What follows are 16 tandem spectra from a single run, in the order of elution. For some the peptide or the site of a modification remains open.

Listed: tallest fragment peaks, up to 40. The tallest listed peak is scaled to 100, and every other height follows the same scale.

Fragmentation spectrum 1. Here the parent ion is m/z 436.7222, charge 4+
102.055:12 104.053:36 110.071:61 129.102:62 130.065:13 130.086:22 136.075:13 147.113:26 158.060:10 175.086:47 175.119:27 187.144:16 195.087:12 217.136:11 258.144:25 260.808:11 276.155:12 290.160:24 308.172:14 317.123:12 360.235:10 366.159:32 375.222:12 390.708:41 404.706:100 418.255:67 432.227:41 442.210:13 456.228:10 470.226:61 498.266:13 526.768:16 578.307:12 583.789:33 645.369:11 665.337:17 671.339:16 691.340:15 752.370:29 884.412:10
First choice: LKSEGETIMSSSMGKR with an M+3 precursor (highly likely)
Elemental formula: C70H125N21O26S2
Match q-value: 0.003
Source protein: Coatomer subunit delta (ARCN1, P48444)
Stretches of unproven order: L1-G5, E6-I8, S12-M13, G14-K15
Peak assignments: 175.119 is y1; 360.235 is y3; 578.307 is y5; 665.337 is y6; 752.370 is y7; 442.210 is y8++; 258.144 is b5++; 102.055 is Imm-E; 104.053 is Imm-M

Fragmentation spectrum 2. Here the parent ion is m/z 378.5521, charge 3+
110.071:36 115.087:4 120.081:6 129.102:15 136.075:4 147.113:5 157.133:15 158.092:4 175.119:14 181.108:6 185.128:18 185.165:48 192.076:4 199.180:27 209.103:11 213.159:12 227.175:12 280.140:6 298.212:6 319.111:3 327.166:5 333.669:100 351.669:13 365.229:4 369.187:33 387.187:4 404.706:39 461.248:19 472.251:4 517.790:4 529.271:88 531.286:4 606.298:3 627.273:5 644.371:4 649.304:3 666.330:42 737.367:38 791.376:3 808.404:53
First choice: VLIAAHGN(-nh3)SLR (more likely than not)
Peak assignments: 175.119 is y1; 472.251 is y4; 529.271 is y5; 666.330 is y6; 333.669 is y6++; 737.367 is y7; 369.187 is y7++; 808.404 is y8; 404.706 is y8++; 461.248 is y9++; 517.790 is y10++; 213.159 is b2; 158.092 is y1-NH3; 649.304 is y6-NH3; 791.376 is y8-NH3; 185.165 is a2; 157.133 is int(IA-CO); 181.108 is int(AH-CO); 185.128 is int(IA); 199.180 is int(LI-CO); 209.103 is int(AH); 227.175 is int(LI); 280.140 is int(AAH); 298.212 is int(LIA); 110.071 is Imm-H

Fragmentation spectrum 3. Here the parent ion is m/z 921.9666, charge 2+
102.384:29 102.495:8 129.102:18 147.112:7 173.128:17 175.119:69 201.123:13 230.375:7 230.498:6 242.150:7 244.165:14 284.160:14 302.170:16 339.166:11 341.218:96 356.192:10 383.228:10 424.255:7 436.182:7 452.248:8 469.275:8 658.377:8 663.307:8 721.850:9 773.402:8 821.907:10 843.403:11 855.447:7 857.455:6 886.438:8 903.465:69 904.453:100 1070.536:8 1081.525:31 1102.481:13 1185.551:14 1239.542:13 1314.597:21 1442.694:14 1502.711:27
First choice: TVTVKEDQVMQQN(deam)PPK (about even) or TVTVKEDQVMQ(deam)QNPPK (less likely) or TVTVKEDQVMQQ(deam)NPPK (less likely)
The fragments leave the site open.
Source protein: Myosin-7 (MYH7, P12883)
Peak assignments under the best match: 147.112 is y1; 244.165 is y2; 341.218 is y3; 843.403 is y7; 1070.536 is y9; 1185.551 is y10; 1314.597 is y11; 1442.694 is y12; 721.850 is y12++; 821.907 is y14++; 201.123 is b2; 302.170 is b3; 658.377 is b6; 773.402 is b7; 1502.711 is b13; 129.102 is y1-H2O; 284.160 is b3-H2O; 383.228 is b4-H2O; 173.128 is a2

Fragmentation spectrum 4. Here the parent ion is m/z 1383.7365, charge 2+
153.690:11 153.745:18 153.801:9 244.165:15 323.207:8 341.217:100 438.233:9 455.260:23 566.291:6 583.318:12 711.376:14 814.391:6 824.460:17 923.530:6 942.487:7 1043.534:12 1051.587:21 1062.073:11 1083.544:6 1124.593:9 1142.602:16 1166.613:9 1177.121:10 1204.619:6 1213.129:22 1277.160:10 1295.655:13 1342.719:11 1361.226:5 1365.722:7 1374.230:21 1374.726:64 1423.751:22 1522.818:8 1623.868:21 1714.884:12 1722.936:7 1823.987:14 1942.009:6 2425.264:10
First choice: VIAETENGKTVTVKEDQVLQQNPPK with an M+1 precursor (almost certain)
Elemental formula: C119H201N33O42
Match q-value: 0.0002
Source protein: Myosin-6 (MYH6, P13533)
Stretches of unproven order: V1-I2, A3-E4, T5-E6, N7-G8, P24-K25
Peak assignments: 244.165 is y2; 341.217 is y3; 455.260 is y4; 583.318 is y5; 711.376 is y6; 824.460 is y7; 923.530 is y8; 1051.587 is y9; 1166.613 is y10; 1295.655 is y11; 1423.751 is y12; 1522.818 is y13; 1623.868 is y14; 1722.936 is y15; 1823.987 is y16; 1062.073 is y19++; 1177.121 is y21++; 1277.160 is y23++; 814.391 is b8; 942.487 is b9; 1043.534 is b10; 1142.602 is b11; 1342.719 is b13; 1714.884 is b16; 1942.009 is b18; 2425.264 is b22; 1213.129 is b22++; 323.207 is y3-H2O; 438.233 is y4-NH3; 566.291 is y5-NH3; 1124.593 is b11-H2O; 1204.619 is b22-NH3++; 1374.230 is precursor-H2O++; 1374.726 is precursor-NH3++

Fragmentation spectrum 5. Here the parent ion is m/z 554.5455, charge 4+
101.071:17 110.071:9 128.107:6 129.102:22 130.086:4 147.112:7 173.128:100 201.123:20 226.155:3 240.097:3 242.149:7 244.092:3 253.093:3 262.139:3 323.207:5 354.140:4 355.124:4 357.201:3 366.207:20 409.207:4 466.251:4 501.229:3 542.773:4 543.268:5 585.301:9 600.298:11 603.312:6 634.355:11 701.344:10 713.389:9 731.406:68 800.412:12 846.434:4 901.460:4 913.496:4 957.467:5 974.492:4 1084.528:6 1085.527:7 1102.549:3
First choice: TVTVKEDQVLQQN(deam)PPKFDK (almost certain)
Elemental formula: C98H159N25O33
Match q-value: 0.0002
Source protein: Myosin-6 (MYH6, P13533)
Stretches of unproven order: T1-V2, T3-Q8, V9-L10, P15-K16
Peak assignments: 147.112 is y1; 262.139 is y2; 409.207 is y3; 634.355 is y5; 731.406 is y6; 366.207 is y6++; 846.434 is y7; 974.492 is y8; 1102.549 is y9; 201.123 is b2; 901.460 is b8; 129.102 is y1-H2O; 130.086 is y1-NH3; 713.389 is y6-H2O; 357.201 is y6-H2O++; 957.467 is y8-NH3; 1085.527 is y9-NH3; 542.773 is y9-H2O++; 543.268 is y9-NH3++; 173.128 is a2; 226.155 is int(PK); 242.149 is int(LQ); 244.092 is int(DQ); 323.207 is int(PPK); 501.229 is int(KEDQ); 585.301 is int(PPKFD); 101.071 is Imm-Q

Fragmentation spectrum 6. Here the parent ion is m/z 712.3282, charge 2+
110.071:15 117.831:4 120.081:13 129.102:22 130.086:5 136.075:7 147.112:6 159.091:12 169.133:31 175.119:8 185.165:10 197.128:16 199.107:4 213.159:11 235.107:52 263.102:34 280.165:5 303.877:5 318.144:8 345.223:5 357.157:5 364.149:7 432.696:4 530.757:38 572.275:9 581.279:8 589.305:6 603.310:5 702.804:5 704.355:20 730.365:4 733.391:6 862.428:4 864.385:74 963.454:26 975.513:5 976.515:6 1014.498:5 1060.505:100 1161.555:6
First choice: DFTPVC(cam)TT(fo)ELGR (highly likely)
Elemental formula: C60H94N16O22S
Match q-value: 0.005
Source protein: Peroxiredoxin-6 (PRDX6, P30041)
Stretches of unproven order: D1-F2, T8-E9, L10-G11
Peak assignments: 175.119 is y1; 345.223 is y3; 603.310 is y5; 704.355 is y6; 864.385 is y7; 432.696 is y7++; 963.454 is y8; 1060.505 is y9; 530.757 is y9++; 1161.555 is y10; 581.279 is y10++; 263.102 is b2; 364.149 is b3; 572.275 is y10-H2O++; 235.107 is a2; 169.133 is int(PV-CO); 197.128 is int(PV); 199.107 is int(TP); 357.157 is int(PVC(cam)); 120.081 is Imm-F

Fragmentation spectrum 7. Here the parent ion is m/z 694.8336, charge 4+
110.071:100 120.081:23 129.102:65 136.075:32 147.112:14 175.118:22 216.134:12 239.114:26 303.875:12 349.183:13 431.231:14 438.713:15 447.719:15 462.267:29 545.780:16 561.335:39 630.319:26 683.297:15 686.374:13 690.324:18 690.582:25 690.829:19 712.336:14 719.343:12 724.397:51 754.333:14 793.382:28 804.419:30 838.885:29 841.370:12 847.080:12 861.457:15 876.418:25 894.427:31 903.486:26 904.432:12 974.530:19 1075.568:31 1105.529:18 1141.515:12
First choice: HTTDLDASKIT(fo)QGQFDEHYVLSSR (more likely than not)
Peak assignments: 175.118 is y1; 349.183 is y3; 462.267 is y4; 561.335 is y5; 724.397 is y6; 861.457 is y7; 431.231 is y7++; 1105.529 is y9; 690.829 is y11++; 719.343 is y12++; 904.432 is y15++; 239.114 is b2; 683.297 is b6; 754.333 is b7; 841.370 is b8; 838.885 is y14-H2O++; 690.582 is precursor-NH3++++; 216.134 is int(SK); 110.071 is Imm-H; 120.081 is Imm-F; 136.075 is Imm-Y

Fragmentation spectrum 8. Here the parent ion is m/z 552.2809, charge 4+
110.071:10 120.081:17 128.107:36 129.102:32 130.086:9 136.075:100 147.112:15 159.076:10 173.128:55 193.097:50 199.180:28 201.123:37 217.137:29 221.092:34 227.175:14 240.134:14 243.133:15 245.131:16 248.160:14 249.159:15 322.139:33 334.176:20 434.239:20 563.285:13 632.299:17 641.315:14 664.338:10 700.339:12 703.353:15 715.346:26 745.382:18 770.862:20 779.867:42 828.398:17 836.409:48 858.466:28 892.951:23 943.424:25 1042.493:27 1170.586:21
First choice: VTGYLIEMQKVDQHEWTK with an M+1 precursor (almost certain)
Elemental formula: C99H153N25O30S
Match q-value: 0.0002
Source protein: Titin (TTN, Q8WZ42)
Stretches of unproven order: V1-T2, G3-Y4, M8-Q9
Peak assignments: 147.112 is y1; 248.160 is y2; 434.239 is y3; 563.285 is y4; 700.339 is y5; 828.398 is y6; 943.424 is y7; 1042.493 is y8; 1170.586 is y9; 715.346 is y11++; 779.867 is y12++; 836.409 is y13++; 892.951 is y14++; 201.123 is b2; 129.102 is y1-H2O; 130.086 is y1-NH3; 641.315 is y10-NH3++; 770.862 is y12-H2O++; 240.134 is b3-H2O; 173.128 is a2; 159.076 is int(TG); 193.097 is int(GY-CO); 199.180 is int(LI-CO); 221.092 is int(GY); 227.175 is int(LI); 243.133 is int(IE); 322.139 is int(TGY); 334.176 is int(GYL); 110.071 is Imm-H; 136.075 is Imm-Y

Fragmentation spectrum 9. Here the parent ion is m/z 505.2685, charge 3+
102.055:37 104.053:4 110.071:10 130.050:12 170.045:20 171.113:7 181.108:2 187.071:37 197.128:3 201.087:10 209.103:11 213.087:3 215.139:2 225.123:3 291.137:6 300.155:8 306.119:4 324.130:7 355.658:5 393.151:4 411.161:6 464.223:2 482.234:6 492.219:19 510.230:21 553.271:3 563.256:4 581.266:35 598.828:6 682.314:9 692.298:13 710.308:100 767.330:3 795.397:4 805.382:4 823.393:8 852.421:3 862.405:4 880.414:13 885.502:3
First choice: no confident match

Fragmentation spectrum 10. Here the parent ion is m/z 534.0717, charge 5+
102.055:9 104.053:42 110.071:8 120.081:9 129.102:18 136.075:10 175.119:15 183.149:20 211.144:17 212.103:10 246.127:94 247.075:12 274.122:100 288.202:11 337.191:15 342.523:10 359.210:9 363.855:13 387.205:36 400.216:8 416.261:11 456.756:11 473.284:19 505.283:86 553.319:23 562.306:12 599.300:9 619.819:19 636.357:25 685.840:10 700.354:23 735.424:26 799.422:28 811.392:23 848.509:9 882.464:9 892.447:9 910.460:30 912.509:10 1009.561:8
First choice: C(cam)IIPNETKSPGVMDNPLVM(ox)HQLR with an M+1 precursor (almost certain)
Elemental formula: C113H189N33O35S3
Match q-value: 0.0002
Source protein: Myosin-7 (MYH7, P12883)
Stretches of unproven order: C1-I2, P4-G11, V12-M13
Peak assignments: 175.119 is y1; 288.202 is y2; 416.261 is y3; 553.319 is y4; 700.354 is y5; 799.422 is y6; 400.216 is y6++; 912.509 is y7; 456.756 is y7++; 1009.561 is y8; 505.283 is y8++; 337.191 is y8+++; 562.306 is y9++; 619.819 is y10++; 274.122 is b2; 387.205 is b3; 599.300 is b11++; 636.357 is y5-CH4SO; 735.424 is y6-CH4SO; 848.509 is y7-CH4SO; 473.284 is y8-CH4SO++; 910.460 is y16-H2O++; 246.127 is a2; 359.210 is a3; 183.149 is int(IP-CO); 211.144 is int(IP); 212.103 is int(PN); 247.075 is int(MD); 102.055 is Imm-E; 104.053 is Imm-M; 110.071 is Imm-H

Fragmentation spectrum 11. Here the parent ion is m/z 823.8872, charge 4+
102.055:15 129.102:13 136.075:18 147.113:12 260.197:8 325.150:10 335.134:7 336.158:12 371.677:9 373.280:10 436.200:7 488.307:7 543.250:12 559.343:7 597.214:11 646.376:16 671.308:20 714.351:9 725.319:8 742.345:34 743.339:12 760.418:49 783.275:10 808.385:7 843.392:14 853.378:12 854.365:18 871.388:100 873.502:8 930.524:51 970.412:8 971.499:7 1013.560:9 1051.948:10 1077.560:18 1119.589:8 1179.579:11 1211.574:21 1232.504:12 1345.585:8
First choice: QREEQAEPD(-h2o)GTEDADKSAYLM(ox)GLNSADLLK (less likely) or QREEQAEPDGTED(-h2o)ADKSAYLM(ox)GLNSADLLK (less likely) or QREEQAEPDGTEDAD(-h2o)KSAYLM(ox)GLNSADLLK (less likely) or QREEQAEPDGT(-h2o)EDADKSAYLM(ox)GLNSADLLK (less likely)
The fragments leave the site open.
Peak assignments under the best match: 147.113 is y1; 260.197 is y2; 373.280 is y3; 488.307 is y4; 559.343 is y5; 646.376 is y6; 760.418 is y7; 873.502 is y8; 930.524 is y9; 1077.560 is y10; 1211.574 is y23++; 543.250 is b4; 671.308 is b5; 336.158 is b5++; 742.345 is b6; 371.677 is b6++; 871.388 is b7; 436.200 is b7++; 970.412 is b18++; 1051.948 is b19++; 129.102 is y1-H2O; 1013.560 is y10-CH4SO; 1179.579 is y23-CH4SO++; 725.319 is b6-NH3; 853.378 is b7-H2O; 854.365 is b7-NH3; 714.351 is a6; 843.392 is a7; 597.214 is int(PD(-h2o)GTED); 102.055 is Imm-E; 136.075 is Imm-Y

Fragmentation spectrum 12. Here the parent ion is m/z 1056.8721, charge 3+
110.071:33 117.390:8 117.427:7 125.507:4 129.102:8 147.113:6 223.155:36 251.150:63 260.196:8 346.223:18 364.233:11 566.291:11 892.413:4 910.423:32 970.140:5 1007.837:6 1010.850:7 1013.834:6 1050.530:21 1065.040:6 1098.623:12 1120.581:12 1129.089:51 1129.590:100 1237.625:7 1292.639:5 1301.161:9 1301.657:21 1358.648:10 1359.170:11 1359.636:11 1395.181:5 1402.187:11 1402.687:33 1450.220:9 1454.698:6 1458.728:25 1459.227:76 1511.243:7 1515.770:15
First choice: HLLSDQTDPFNRSPLTMDQIRPNTELK with an M+2 precursor (more likely than not) or HLLSDQTDPFN(deam)RSPLTMDQIRPNTELK with an M+1 precursor (less likely)
Either deamidation, or the instrument picked a heavier isotope.
Source protein: Ubiquitin conjugation factor E4 A (UBE4A, Q14139)
Peak assignments under the best match: 147.113 is y1; 260.196 is y2; 1098.623 is y9; 1129.089 is y19++; 1301.161 is y22++; 1402.187 is y24++; 1458.728 is y25++; 251.150 is b2; 364.233 is b3; 566.291 is b5; 910.423 is b8; 129.102 is y1-H2O; 1120.581 is y19-NH3++; 1292.639 is y22-NH3++; 1450.220 is y25-NH3++; 346.223 is b3-H2O; 892.413 is b8-H2O; 223.155 is a2; 1050.530 is precursor-NH3+++; 110.071 is Imm-H; 1129.590 is y19++ isotope; 1301.657 is y22++ isotope; 1402.687 is y24++ isotope; 1459.227 is y25++ isotope

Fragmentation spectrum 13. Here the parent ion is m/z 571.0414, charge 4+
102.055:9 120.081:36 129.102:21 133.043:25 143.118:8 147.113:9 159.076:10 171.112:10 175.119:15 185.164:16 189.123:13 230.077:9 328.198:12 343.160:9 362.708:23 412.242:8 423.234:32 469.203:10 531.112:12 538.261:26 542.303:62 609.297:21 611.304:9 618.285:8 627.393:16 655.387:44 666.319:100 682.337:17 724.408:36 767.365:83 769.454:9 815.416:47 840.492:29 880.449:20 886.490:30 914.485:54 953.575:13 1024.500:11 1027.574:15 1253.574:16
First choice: RGITNLC(cam)VIGGDGSLTGADTFR with an M+1 precursor (almost certain)
Elemental formula: C95H158N30O33S
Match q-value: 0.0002
Source protein: ATP-dependent 6-phosphofructokinase, muscle type (PFKM, P08237)
Stretches of unproven order: R1-N5, G10-D12, G13-S14, T20-F21
Peak assignments: 175.119 is y1; 423.234 is y3; 538.261 is y4; 609.297 is y5; 666.319 is y6; 767.365 is y7; 880.449 is y8; 1024.500 is y10; 1253.574 is y13; 542.303 is b5; 655.387 is b6; 328.198 is b6++; 815.416 is b7; 914.485 is b8; 1027.574 is b9; 618.285 is y13-H2O++; 627.393 is a6; 886.490 is a8; 143.118 is int(GI-CO); 159.076 is int(TG); 171.112 is int(GI); 230.077 is int(GGD); 343.160 is int(IGGD); 120.081 is Imm-F; 133.043 is Imm-C(cam)

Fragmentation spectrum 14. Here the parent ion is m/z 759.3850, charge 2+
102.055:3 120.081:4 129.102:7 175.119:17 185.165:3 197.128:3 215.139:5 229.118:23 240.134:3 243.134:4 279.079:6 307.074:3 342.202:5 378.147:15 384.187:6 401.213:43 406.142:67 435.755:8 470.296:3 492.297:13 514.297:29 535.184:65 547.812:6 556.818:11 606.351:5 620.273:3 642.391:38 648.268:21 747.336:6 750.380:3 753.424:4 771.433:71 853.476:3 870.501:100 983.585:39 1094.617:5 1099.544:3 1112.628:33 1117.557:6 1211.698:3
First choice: C(pyrocam)YVEIVEKLPER (more likely than not)
Peak assignments: 175.119 is y1; 401.213 is y3; 514.297 is y4; 642.391 is y5; 771.433 is y6; 870.501 is y7; 435.755 is y7++; 983.585 is y8; 492.297 is y8++; 1112.628 is y9; 556.818 is y9++; 1211.698 is y10; 606.351 is y10++; 307.074 is b2; 406.142 is b3; 535.184 is b4; 648.268 is b5; 747.336 is b6; 1117.557 is b9; 384.187 is y3-NH3; 753.424 is y6-H2O; 853.476 is y7-NH3; 1094.617 is y9-H2O; 547.812 is y9-H2O++; 1099.544 is b9-H2O; 279.079 is a2; 378.147 is a3; 620.273 is a5; 750.380 is precursor-H2O++; 215.139 is int(EI-CO); 229.118 is int(VE); 243.134 is int(EI); 342.202 is int(VEI); 470.296 is int(IVEK); 102.055 is Imm-E

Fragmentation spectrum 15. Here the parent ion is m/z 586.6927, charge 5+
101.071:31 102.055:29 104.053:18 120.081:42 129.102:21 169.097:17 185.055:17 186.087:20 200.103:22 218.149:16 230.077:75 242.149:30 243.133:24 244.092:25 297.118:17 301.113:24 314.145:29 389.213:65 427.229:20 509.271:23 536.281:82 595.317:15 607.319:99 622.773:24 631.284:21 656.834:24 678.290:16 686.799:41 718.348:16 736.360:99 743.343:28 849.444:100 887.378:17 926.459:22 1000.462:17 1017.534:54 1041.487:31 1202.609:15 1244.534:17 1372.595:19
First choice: DNANAN(deam)KGTLEDQIIQANPALEAFGNAK with an M+1 precursor (about even) or DNAN(deam)ANKGTLEDQIIQANPALEAFGNAK with an M+1 precursor (about even)
Source protein: Myosin-6 (MYH6, P13533)
Peak assignments under the best match: 218.149 is y2; 389.213 is y4; 536.281 is y5; 607.319 is y6; 736.360 is y7; 849.444 is y8; 1017.534 is y10; 509.271 is y10++; 1202.609 is y12; 230.077 is b2; 301.113 is b3; 887.378 is b9; 1000.462 is b10; 1244.534 is b12; 622.773 is b12++; 1372.595 is b13; 686.799 is b13++; 743.343 is b14++; 129.102 is y1-H2O; 718.348 is y7-H2O; 656.834 is y13-H2O++; 678.290 is b13-NH3++; 169.097 is int(PA); 186.087 is int(NA); 200.103 is int(QA); 242.149 is int(QI); 243.133 is int(LE); 244.092 is int(DQ); 314.145 is int(QAN); 427.229 is int(IQAN); 101.071 is Imm-Q; 102.055 is Imm-E; 120.081 is Imm-F

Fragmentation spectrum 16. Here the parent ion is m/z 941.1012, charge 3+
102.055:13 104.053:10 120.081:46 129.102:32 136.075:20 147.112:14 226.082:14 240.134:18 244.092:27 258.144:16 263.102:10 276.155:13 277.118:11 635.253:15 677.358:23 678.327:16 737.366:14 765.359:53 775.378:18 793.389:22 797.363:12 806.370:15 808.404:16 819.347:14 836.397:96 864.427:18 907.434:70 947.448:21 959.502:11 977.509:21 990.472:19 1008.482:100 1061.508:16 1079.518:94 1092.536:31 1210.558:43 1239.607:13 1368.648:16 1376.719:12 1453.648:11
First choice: EKLC(cam)YVALDFENEMATAASSS(fo)SLEK (less likely) or EKLC(cam)YVALDFENEMATAASSSS(fo)LEK (less likely) or EKLC(cam)YVALDFENEMATAASS(fo)SSLEK (less likely)
The fragments leave the site open.
Peak assignments under the best match: 147.112 is y1; 276.155 is y2; 678.327 is y6; 765.359 is y7; 836.397 is y8; 907.434 is y9; 1008.482 is y10; 1079.518 is y11; 1210.558 is y12; 1453.648 is y14; 258.144 is b2; 793.389 is b6; 864.427 is b7; 977.509 is b8; 1092.536 is b9; 1239.607 is b10; 1368.648 is b11; 806.370 is b13++; 129.102 is y1-H2O; 990.472 is y10-H2O; 1061.508 is y11-H2O; 240.134 is b2-H2O; 775.378 is b6-H2O; 959.502 is b8-H2O; 797.363 is b13-H2O++; 102.055 is a1; 226.082 is int(EN-H2O); 244.092 is int(EN); 263.102 is int(DF); 277.118 is int(FE); 104.053 is Imm-M; 120.081 is Imm-F; 136.075 is Imm-Y

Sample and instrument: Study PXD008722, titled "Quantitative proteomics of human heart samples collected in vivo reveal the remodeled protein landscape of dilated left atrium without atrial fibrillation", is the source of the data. Taxonomy: Homo sapiens. Sample details: material: right atrium biopsy; clinical group: mitral valve regurgitation; fraction: 3. Cleavage enzyme: trypsin. Fragmentation was carried out by HCD, with Q Exactive as the instrument.